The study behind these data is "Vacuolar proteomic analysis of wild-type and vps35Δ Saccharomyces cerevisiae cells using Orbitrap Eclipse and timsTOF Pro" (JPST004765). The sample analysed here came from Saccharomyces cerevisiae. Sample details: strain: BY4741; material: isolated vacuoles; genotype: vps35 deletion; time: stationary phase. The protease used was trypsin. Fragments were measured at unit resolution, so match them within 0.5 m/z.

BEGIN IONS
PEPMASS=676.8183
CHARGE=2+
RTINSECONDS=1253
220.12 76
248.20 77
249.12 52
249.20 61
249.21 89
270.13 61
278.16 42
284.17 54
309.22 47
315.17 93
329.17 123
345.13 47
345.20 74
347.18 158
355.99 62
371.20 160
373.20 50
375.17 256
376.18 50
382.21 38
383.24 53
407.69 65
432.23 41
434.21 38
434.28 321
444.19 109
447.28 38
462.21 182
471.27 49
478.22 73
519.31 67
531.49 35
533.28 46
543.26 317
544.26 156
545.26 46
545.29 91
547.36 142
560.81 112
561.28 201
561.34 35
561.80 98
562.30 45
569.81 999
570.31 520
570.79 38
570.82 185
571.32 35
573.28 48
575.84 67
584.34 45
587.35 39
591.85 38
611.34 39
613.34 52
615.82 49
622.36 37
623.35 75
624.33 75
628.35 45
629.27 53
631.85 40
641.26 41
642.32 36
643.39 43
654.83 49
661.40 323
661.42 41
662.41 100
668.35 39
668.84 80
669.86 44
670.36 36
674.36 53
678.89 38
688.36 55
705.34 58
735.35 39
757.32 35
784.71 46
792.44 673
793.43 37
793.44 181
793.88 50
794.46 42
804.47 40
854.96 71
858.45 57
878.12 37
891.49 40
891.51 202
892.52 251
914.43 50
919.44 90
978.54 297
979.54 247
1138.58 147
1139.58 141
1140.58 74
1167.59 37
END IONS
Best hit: DVC[+57.0215]SVMNIWTK
Certainty: 99%
Monoisotopic mass: 1351.6264 Da
Bonds covered: 8 of 10
Protein match: Alanine/arginine aminopeptidase (AAP1, P37898)
Residues: 437-447
Protein's organism: Saccharomyces cerevisiae
Neutral mass: 1351.622 Da
Peak labels: 248.20 -> y2, 347.18 -> a3, 375.17 -> b3, 376.18 -> b3 isotope, 434.28 -> y3, 444.19 -> b4-H2O, 462.21 -> b4, 533.28 -> a5, 543.26 -> b5-H2O, 547.36 -> y4, 560.81 -> y9-H2O 2+, 561.28 -> b5, 569.81 -> y9 2+, 643.39 -> y5-H2O, 661.40 -> y5, 674.36 -> b6-H2O, 792.44 -> y6, 793.43 -> y6 isotope, 891.51 -> y7, 919.44 -> b8, 978.54 -> y8, 1138.58 -> y9